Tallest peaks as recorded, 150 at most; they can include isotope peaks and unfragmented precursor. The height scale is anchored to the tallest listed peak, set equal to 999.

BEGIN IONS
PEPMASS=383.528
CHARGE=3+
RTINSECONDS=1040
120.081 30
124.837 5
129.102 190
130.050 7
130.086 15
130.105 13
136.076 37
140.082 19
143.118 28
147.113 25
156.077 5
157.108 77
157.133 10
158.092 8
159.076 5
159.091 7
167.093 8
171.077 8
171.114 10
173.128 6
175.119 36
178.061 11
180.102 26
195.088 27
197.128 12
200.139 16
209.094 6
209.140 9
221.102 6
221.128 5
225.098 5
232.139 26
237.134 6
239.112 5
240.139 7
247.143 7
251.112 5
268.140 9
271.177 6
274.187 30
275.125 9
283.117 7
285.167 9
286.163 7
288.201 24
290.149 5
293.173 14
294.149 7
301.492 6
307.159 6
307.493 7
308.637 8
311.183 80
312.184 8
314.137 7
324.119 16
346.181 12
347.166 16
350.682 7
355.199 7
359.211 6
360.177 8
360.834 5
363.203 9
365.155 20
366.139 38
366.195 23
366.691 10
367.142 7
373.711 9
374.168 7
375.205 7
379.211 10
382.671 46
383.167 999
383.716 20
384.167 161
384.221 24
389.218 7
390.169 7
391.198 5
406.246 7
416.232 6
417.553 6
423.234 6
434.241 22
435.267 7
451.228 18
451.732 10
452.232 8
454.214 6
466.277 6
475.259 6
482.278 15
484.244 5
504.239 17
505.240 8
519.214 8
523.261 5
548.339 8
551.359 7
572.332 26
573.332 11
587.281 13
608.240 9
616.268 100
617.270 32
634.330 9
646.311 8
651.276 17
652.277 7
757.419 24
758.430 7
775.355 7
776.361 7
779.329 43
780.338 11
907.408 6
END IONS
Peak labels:
- y1, 175.119
- y2, 232.139
- y3, 347.166
- y5, 519.214
- y6, 616.268
- y6++, 308.637
- y7, 779.329
- y7++, 390.169
- y8++, 454.214
- b2, 171.114
- y1-H2O, 157.108
- y1-NH3, 158.092
- a2, 143.118
- int(AAK), 271.177
- int(AKY), 363.203
- int(KYP), 389.218
- int(AAKY), 434.241
- imm(Y), 136.076
- y6 isotope, 617.270
- y7 isotope, 780.338
Call: VAAKYPGDN[Deamidated]GR, probability 98%
Formula: C49H77N15O17; Theoretical neutral mass: 1147.5622 Da; Bond coverage: 8 of 10

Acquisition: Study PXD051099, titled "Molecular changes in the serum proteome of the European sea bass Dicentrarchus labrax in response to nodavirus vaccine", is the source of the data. This sample is of Dicentrarchus labrax origin. Conditions of this sample: material: blood serum. Proteolytic enzyme: trypsin. Measured on Orbitrap Exploris 480.